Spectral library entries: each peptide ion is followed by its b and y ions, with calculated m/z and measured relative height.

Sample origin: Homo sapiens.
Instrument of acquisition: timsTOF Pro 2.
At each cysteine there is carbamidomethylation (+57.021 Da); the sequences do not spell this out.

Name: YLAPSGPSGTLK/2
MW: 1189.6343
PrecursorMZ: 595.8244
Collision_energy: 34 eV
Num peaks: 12
277.155 427 b2
348.192 368 b3
361.245 421 y3
418.266 532 y4
505.298 460 y5
602.351 355 y6
659.372 677 y7
746.404 736 y8
830.404 296 b9
843.457 999 y9
914.494 335 y10
1027.578 59 y11

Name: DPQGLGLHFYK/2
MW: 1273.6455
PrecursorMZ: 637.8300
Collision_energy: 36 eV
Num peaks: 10
310.176 799 y2
398.167 999 b4
457.245 729 y3
568.273 752 b6
594.303 588 y4
681.357 435 b7
707.388 670 y5
764.409 388 y6
877.493 341 y7
934.515 106 y8

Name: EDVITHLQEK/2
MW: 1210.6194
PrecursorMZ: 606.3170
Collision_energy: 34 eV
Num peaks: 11
344.145 212 b3
404.214 780 y3
517.298 476 y4
558.277 165 b5
654.357 351 y5
695.336 503 b6
755.405 999 y6
808.420 337 b7
868.489 73 y7
967.557 331 y8
1082.584 139 y9

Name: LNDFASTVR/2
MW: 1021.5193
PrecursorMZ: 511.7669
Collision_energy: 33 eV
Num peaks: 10
228.134 177 b2
274.187 167 y2
343.161 468 b3
462.267 364 y4
533.304 999 y5
561.267 147 b5
680.373 246 y6
795.400 445 y7
848.415 229 b8
909.442 704 y8

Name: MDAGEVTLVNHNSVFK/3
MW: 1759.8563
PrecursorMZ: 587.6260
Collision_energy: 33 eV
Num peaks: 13
294.181 338 y2
480.282 274 y4
594.325 653 y5
629.351 612 y11++
722.383 991 y13++
731.383 419 y6
845.426 660 y7
944.495 999 y8
1057.579 226 y9
1158.627 532 y10
1257.695 234 y11
1386.738 153 y12
1443.759 491 y13

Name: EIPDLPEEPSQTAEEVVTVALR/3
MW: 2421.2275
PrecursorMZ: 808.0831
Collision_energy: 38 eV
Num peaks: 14
243.134 999 b2
455.214 411 b4
559.356 930 y5
568.298 88 b5
658.364 793 y12++
658.425 725 y6
757.493 500 y7
794.393 401 b7
886.536 490 y8
923.436 421 b8
1015.578 490 y9
1086.615 353 y10
1147.100 206 y21++
1235.579 215 b11

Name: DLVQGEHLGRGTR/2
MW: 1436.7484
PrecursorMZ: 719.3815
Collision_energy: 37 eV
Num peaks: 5
229.118 999 b2
328.187 583 b3
892.452 442 b8
1110.576 389 y10
1263.644 310 b12

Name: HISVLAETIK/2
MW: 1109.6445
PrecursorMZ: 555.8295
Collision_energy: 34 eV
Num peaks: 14
251.150 707 b2
260.197 427 y2
338.182 545 b3
437.251 400 b4
490.287 330 y4
550.335 227 b5
561.324 108 y5
621.372 119 b6
674.408 400 y6
750.414 151 b7
773.477 346 y7
851.462 454 b8
860.509 999 y8
973.593 265 y9

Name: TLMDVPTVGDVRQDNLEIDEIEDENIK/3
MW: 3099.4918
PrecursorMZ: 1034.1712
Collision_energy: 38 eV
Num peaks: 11
461.206 891 b4
560.275 333 b5
747.352 504 y6
860.436 81 y7
877.941 765 b16++
914.465 720 b9
1104.505 828 y9
1122.535 684 y19++
1172.069 999 y20++
1271.119 459 y22++
1378.167 531 y24++